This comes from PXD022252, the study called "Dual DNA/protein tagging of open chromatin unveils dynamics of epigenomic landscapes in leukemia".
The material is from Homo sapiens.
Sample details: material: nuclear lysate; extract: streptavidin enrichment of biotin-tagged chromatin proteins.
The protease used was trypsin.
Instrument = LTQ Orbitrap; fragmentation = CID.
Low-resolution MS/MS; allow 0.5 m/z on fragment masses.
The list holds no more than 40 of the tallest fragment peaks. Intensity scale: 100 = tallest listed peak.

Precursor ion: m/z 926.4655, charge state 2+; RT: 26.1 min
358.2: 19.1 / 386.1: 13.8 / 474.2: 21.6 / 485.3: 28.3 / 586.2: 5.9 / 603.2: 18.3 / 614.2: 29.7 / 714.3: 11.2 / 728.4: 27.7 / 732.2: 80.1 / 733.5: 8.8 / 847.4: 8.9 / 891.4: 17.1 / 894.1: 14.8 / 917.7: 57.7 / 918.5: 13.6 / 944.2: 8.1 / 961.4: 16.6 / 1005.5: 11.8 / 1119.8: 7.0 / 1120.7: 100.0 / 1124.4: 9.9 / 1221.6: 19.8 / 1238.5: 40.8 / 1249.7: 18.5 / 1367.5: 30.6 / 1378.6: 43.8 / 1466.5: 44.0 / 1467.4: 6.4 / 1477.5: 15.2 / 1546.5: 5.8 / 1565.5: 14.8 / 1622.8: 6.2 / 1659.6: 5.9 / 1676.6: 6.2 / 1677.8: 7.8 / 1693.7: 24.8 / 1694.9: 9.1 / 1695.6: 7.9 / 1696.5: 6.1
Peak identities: 474.2: y4, 603.2: y5, 732.2: y6, 847.4: y7, 961.4: y8, 1124.4: y9, 1238.5: y10, 1367.5: y11, 1466.5: y12, 1565.5: y13, 386.1: b2, 485.3: b3, 614.2: b4, 728.4: b5, 891.4: b6, 1005.5: b7, 1120.7: b8, 1249.7: b9, 1378.6: b10, 1477.5: b11, 1677.8: b13, 714.3: y6-H2O, 1546.5: b12-H2O, 1659.6: b13-H2O, 358.2: a2, 1221.6: a9 or y10-NH3, 917.7: parent-H2O²⁺, 1467.4: y12 13C
Proposed sequence: [+229.1629]-GVVENYNDEEVSIR [99%]
Formula: C76[13C]4H127N20[15N]O29; Calculated mass: 1850.9213 Da; Precursor mass error: -2.6 ppm; Species: Homo sapiens; Stretches of unproven order: S12-I13